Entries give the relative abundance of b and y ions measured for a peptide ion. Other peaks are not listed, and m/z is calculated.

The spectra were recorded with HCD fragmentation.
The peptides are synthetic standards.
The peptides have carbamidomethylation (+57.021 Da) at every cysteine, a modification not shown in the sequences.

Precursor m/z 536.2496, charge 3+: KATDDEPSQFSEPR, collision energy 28
> 175.119; 3% (y1)
> 200.139; 3% (b2)
> 272.172; 57% (y2)
> 318.161; 9% (y5^2)
> 330.645; 3% (b6^2)
> 379.172; 4% (b7^2)
> 401.214; 11% (y3)
> 416.214; 3% (b4)
> 422.688; 9% (b8^2)
> 474.233; 18% (y8^2)
> 488.246; 80% (y4)
> 531.241; 15% (b5)
> 635.315; 100% (y5)
> 660.284; 96% (b6)
> 763.373; 29% (y6)
> 844.368; 18% (b8)
> 850.405; 16% (y7)
> 947.458; 2% (y8)
> 972.427; 30% (b9)

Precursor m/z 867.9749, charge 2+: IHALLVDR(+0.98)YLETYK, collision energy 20
> 147.113; 8% (y1)
> 251.150; 100% (b2)
> 310.176; 8% (y2)
> 322.187; 58% (b3)
> 411.224; 33% (y3)
> 435.271; 49% (b4)
> 540.266; 34% (y4)
> 548.355; 59% (b5)
> 647.424; 54% (b6)
> 653.350; 24% (y5)
> 762.451; 25% (b7)
> 811.433; 50% (y13^2)
> 816.414; 27% (y6)
> 919.536; 10% (b8)
> 973.499; 19% (y7)
> 1082.599; 8% (b9)
> 1088.526; 56% (y8)
> 1187.594; 61% (y9)
> 1195.683; 30% (b10)
> 1300.678; 42% (y10)
> 1324.726; 22% (b11)
> 1413.762; 32% (y11)
> 1484.800; 78% (y12)

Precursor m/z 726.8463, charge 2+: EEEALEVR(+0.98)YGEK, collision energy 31
> 147.113; 24% (y1)
> 259.092; 42% (b2)
> 276.155; 8% (y2)
> 333.177; 32% (y3)
> 388.135; 22% (b3)
> 441.222; 3% (y7^2)
> 459.172; 15% (b4)
> 496.240; 100% (y4)
> 572.256; 9% (b5)
> 653.325; 33% (y5)
> 701.299; 6% (b6)
> 752.394; 51% (y6)
> 881.436; 72% (y7)
> 994.520; 40% (y8)
> 1065.557; 23% (y9)
> 1194.600; 16% (y10)
> 1306.580; 6% (b11)

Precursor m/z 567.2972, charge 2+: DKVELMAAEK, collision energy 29
> 147.113; 10% (y1)
> 244.129; 39% (b2)
> 276.155; 6% (y2)
> 343.198; 27% (b3)
> 347.193; 10% (y3)
> 418.230; 12% (y4)
> 472.240; 6% (b4)
> 509.784; 30% (y9^2)
> 549.270; 21% (y5)
> 585.324; 5% (b5)
> 662.354; 26% (y6)
> 716.365; 3% (b6)
> 787.402; 4% (b7)
> 791.397; 87% (y7)
> 858.439; 5% (b8)
> 890.465; 100% (y8)
> 987.482; 6% (b9)